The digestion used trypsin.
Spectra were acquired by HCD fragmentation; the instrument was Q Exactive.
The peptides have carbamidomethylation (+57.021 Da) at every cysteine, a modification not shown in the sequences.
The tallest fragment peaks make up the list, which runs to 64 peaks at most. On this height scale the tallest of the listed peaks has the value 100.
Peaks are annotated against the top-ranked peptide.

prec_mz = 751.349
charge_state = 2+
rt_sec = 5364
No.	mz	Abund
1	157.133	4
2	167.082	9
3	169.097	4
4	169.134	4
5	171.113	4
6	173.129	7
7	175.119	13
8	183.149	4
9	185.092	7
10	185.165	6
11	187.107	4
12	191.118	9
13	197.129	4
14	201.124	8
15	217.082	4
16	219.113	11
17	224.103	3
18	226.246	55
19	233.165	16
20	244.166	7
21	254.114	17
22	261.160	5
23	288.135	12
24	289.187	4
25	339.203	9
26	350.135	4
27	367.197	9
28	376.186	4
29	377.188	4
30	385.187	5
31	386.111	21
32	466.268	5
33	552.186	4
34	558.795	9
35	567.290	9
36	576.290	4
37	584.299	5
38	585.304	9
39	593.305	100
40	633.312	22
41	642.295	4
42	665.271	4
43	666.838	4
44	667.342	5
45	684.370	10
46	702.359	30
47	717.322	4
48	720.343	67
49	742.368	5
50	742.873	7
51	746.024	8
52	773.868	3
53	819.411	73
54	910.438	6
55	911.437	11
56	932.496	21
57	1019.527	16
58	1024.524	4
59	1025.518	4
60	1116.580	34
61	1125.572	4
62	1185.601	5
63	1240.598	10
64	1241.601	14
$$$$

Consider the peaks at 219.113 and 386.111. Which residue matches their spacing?
The gap equals 166.998 and corresponds to serine (S) with phosphorylation, which has a residue mass of 166.998.

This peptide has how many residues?
13 residues long.

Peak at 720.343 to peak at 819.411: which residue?
The two peaks differ by 99.068; this matches valine (V), residue mass 99.068.

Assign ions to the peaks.
175.119 = y1 +R, 576.290 = y4 +SQW, 633.312 = y5 +G, 720.343 = y6 +S, 819.411 = y7 +V, 932.496 = y8 +I, 1019.527 = y9 +S, 1116.580 = y10 +P, 558.795 = y10(2+), 642.295 = y11(2+) +S(ph), 219.113 = b2 +AF, 386.111 = b3 +S(ph), 1185.601 = y11-98, 593.305 = y11-98(2+), 666.838 = y12-98(2+), 288.135 = b3-98, 385.187 = b4-98, 552.186 = b5-18, 585.304 = b6-98, 665.271 = b6-18, 684.370 = b7-98, 191.118 = a2, 702.359 = precursor-98(2+), 167.082 = internal-PS-18, 169.097 = internal-VS-18, 173.129 = internal-SI-28, 185.092 = internal-PS, 187.107 = internal-VS, 201.124 = internal-SI, 667.342 = y12-98(2+)+i

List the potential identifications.
AFS(ph)PSIVSGSQWR
Chance of being right: 99%

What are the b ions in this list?
b2 and b3.

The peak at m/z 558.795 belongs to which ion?
m/z 558.795 is y10(2+): the last 10 residues (PSIVSGSQWR), charge 2+.

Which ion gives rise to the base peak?
m/z 593.305 represents y11-98(2+), namely the last 11 residues (SPSIVSGSQWR), charge 2+ after loss of phosphoric acid.